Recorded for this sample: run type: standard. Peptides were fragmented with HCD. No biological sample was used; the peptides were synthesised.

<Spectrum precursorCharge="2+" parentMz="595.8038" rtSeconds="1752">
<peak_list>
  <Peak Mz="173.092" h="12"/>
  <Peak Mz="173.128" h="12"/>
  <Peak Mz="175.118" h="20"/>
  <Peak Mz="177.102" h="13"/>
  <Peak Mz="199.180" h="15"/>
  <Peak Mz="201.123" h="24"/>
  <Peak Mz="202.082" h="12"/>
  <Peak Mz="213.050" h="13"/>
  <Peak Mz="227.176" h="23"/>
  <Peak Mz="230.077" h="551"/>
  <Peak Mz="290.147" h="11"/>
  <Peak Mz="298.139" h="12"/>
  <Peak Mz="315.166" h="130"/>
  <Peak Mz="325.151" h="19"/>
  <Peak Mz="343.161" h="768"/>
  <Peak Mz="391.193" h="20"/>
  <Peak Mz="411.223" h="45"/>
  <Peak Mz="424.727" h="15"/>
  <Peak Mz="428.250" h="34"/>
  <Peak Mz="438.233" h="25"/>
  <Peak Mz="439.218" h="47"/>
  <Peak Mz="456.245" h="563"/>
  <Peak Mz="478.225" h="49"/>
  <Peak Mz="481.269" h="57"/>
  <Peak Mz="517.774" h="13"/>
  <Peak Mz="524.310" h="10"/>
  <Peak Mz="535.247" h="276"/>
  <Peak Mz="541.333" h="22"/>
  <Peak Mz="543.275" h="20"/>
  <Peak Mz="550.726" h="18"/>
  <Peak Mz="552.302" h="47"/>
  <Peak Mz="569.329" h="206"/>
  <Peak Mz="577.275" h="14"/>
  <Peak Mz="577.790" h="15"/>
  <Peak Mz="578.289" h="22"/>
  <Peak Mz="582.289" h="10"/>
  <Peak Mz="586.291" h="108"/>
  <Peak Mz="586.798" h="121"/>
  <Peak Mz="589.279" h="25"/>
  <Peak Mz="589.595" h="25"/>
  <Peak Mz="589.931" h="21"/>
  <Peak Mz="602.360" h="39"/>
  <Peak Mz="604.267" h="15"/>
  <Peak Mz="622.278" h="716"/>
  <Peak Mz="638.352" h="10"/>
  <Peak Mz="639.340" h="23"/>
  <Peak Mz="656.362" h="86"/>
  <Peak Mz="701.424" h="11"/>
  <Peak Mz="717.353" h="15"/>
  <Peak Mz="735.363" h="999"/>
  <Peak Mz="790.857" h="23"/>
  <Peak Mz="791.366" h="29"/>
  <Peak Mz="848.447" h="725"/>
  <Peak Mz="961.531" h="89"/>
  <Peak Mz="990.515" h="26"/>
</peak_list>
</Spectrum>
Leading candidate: DNIIISGSTDR
Match confidence: almost certain, 99%
Modifications: none; Calculated mass: 1189.5939 Da; Error: -0.7 ppm; Intensity explained: 92%; Backbone bonds with an ion: 9 of 10; Observed mass: 1189.593 Da; Stretches of unproven order: D1-N2
Labelled peaks: 735.363 y7, 343.161 b3, 848.447 y8, 622.278 y6, 456.245 b4, 230.077 b2, 535.247 y5, 569.329 b5, 315.166 a3, 586.798 prec-H2O 2+, 961.531 y9, 656.362 b6, 481.269 y9 2+, 478.225 y4, 439.218 b4-NH3, 552.302 b5-NH3, 428.250 a4, 438.233 b4-H2O, 201.123 internal IS, 227.176 internal II, 639.340 b6-NH3, 541.333 a5, 391.193 y3, 175.118 y1, 325.151 b3-H2O, 424.727 y8 2+, 717.353 y7-H2O, 199.180 internal II-CO, 604.267 y6-H2O, 213.050 b2-NH3, 202.082 a2, 173.128 internal IS-CO, 290.147 y2, 638.352 b6-H2O